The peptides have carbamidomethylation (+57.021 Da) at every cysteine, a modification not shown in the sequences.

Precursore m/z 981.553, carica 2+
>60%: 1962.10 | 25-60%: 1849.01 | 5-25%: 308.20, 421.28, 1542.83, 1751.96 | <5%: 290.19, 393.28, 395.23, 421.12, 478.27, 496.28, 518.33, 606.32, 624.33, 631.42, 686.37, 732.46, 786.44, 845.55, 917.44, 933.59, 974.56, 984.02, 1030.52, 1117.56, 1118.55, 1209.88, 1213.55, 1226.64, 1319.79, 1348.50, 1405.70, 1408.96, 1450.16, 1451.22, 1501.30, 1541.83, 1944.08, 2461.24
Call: LPPLPLTLSLCAFLNHR (firm, 99%)
Elemental formula: C91H148N24O22S
Explained intensity: 79%
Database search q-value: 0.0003
Source protein: Mitochondrial import receptor subunit TOM40 homolog (Tomm40, Q9QYA2)
Position in protein: 332-348
Taxon: Mus musculus
Neutral mass: 1961.091 Da
Fragment ions:
ion	m/z
y5	686.37
y7 +CA	917.44
y8 +L	1030.52
y9 +S	1117.56
y13	1541.83
y15 +PL	1751.96
y16 +P	1849.01
b3 +LPP	308.20
b4 +L	421.28
b5 +P	518.33
b6 +L	631.42
b7 +T	732.46
b8 +L	845.55
b3-18	290.19
a4	393.28
precursor	1962.10

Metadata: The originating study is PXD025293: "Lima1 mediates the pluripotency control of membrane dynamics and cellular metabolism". Organism(s): Mus musculus. The sample: treatment: proximity-dependent biotinylation of Lima1 interactors; extract: anti-biotin antibody enrichment of biotinylated peptides. The proteins had been digested by trypsin. MS instrument: timsTOF Pro. Fragments with a clear isotope pattern were recalculated as singly charged ions.